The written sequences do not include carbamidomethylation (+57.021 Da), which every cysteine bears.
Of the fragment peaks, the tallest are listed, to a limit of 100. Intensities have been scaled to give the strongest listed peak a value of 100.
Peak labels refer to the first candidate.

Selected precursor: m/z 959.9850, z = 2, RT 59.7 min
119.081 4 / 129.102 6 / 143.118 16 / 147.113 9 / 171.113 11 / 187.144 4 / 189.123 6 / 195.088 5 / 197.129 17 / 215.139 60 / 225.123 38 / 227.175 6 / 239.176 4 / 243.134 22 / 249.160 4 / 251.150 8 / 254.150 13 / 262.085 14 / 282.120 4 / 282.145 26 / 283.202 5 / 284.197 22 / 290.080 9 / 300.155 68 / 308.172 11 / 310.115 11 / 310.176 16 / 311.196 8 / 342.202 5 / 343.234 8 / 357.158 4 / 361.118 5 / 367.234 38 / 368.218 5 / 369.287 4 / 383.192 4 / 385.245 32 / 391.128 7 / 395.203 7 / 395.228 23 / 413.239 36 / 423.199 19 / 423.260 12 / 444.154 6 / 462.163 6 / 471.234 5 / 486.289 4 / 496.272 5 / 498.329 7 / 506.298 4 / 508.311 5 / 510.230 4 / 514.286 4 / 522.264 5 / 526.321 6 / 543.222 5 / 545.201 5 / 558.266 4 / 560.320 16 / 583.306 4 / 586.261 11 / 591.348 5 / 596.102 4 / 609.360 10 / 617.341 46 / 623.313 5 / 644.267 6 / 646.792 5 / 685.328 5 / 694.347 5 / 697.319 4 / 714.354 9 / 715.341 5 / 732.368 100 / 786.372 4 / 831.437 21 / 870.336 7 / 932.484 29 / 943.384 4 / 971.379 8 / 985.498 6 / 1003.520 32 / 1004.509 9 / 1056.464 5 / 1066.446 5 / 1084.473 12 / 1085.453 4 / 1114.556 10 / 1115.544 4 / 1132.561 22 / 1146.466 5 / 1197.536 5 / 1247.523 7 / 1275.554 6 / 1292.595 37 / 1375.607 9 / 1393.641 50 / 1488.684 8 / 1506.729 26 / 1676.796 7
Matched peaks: 732.37 -> y6 | 300.16 -> b3 | 215.14 -> a2 | 1393.64 -> y12 | 617.34 -> y5 | 225.12 -> b2-18 | 1292.60 -> y11 | 413.24 -> b4 | 385.25 -> a4 | 1003.52 -> y9 | 932.48 -> y8 | 282.15 -> b3-18 | 1506.73 -> y13 | 395.23 -> b4-18 | 1132.56 -> y10 | 243.13 -> b2 | 284.20 -> int IGL | 831.44 -> y7 | 423.20 -> int N[Deamidated]GHL | 560.32 -> y4 | 143.12 -> int IG-28 | 310.18 -> y2 | 262.09 -> int TC | 423.26 -> y3 | 310.12 -> int N[Deamidated]GH | 308.17 -> int GHL | 171.11 -> int IG | 609.36 -> b6-18 | 1114.56 -> y10-18 | 290.08 -> int CE | 147.11 -> y1 | 251.15 -> int HL | 498.33 -> a5 | 391.13 -> int TCE | 462.16 -> int TCEA | 227.18 -> int LL | 129.10 -> y1-18 | 526.32 -> b5 | 715.34 -> y6-17 | 508.31 -> b5-18 | 471.23 -> int GHLY | 195.09 -> int GH | 361.12 -> int CEA | 1115.54 -> y10-17 | 697.32 -> y12^2
Best candidate: EIGLLTCEATVN[Deamidated]GHLYK
Confidence in the match: almost certain, 99%
Mods: deamidation on N12 | Formula: C84H135N21O28S | Precursor error: +2.5 ppm | Share of listed intensity explained: 72% | Protein: Vascular endothelial growth factor receptor 1 (FLT1, P17948) | Residues: 201-217

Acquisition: Organism of origin: Homo sapiens. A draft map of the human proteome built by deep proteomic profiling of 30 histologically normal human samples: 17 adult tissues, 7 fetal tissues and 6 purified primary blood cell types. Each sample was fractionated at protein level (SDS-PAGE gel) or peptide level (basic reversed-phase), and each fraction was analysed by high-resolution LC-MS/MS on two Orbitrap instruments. Conditions of this sample: clinical group: histologically normal; time: adult; material: retina; extract: basic reversed-phase peptide fractionation; method: basic reversed-phase fractionation, LTQ Orbitrap Elite; fraction: 09. The proteins underwent trypsin digestion. Precursors were fragmented using HCD.